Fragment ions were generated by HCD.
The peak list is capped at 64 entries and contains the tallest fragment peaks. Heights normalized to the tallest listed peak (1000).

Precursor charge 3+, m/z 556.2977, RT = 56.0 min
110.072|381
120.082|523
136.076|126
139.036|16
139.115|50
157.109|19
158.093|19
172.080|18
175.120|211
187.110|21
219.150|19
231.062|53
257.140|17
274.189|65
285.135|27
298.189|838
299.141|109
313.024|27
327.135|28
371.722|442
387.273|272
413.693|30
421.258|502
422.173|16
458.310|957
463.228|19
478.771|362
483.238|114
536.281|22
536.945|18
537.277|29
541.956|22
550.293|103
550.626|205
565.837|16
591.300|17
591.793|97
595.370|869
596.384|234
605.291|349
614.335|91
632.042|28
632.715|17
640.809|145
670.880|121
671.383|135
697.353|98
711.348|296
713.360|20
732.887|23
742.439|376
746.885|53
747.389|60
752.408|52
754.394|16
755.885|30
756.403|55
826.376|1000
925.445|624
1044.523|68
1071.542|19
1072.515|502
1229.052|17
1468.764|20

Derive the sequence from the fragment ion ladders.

The precursor ion at m/z 556.2977 carries charge 3+, so its neutral mass is 1665.871 Da.

Beginning at water plus a proton (19.018), read the y ions from the C-terminus:
y1 175.120: +156.102 = R
y2 274.189: +99.069 = V
y3 387.273: +113.084 = L/I
y4 458.310: +71.037 = A
y5 595.370: +137.060 = H
y6 742.439: +147.069 = F
From the final y ion to the full peptide (MH+): 924.44 = an open gap

Beginning at a proton (1.007), read the b ions from the N-terminus:
b(n) 483.238: +482.231 = an open gap
b(n) 711.348: +228.110 = tentatively D + L/I, or E + V, or M + P, order unknown
b(n) 826.376: +115.028 = D
b(n) 925.445: +99.069 = V
b(n) 1072.515: +147.070 = F

Combined: [482.231 Da][228.110 Da]DVFHALVR. These steps give only the mass of each gap. Any L could be I.

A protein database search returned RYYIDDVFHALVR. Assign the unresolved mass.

RYY weighs 482.228, for the gap of 482.231.
ID weighs 228.111, for the gap of 228.110.
Whole peptide: calculated 1665.863 Da, measured 1665.871.

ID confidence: 0.99
Peak identities: 826.376 -> b6+, 458.310 -> y4+, 595.370 -> y5+, 298.189 -> y5++, 925.445 -> b7+, 120.082 -> imm. F, 421.258 -> y7++, 1072.515 -> b8+, 371.722 -> y6++, 110.072 -> imm. H, 742.439 -> y6+, 478.771 -> y8++, 605.291 -> b9++, 711.348 -> b5+, 387.273 -> y3+, 175.120 -> y1+, 550.626 -> prec-NH3+++, 640.809 -> b10++, 136.076 -> imm. Y, 483.238 -> b3+, 299.141 -> int(YY-CO), 550.293 -> prec-H2O+++, 697.353 -> b11++, 1044.523 -> a8+, 274.189 -> y2+, 747.389 -> b12++ iso1, 231.062 -> int(DD), 746.885 -> b12++, 755.885 -> y12++, 413.693 -> b6++, 327.135 -> int(YY), 285.135 -> int(FH), 536.281 -> y9++, 157.109 -> y1-H2O+, 158.093 -> y1-NH3+, 463.228 -> b7++, 257.140 -> int(FH-CO)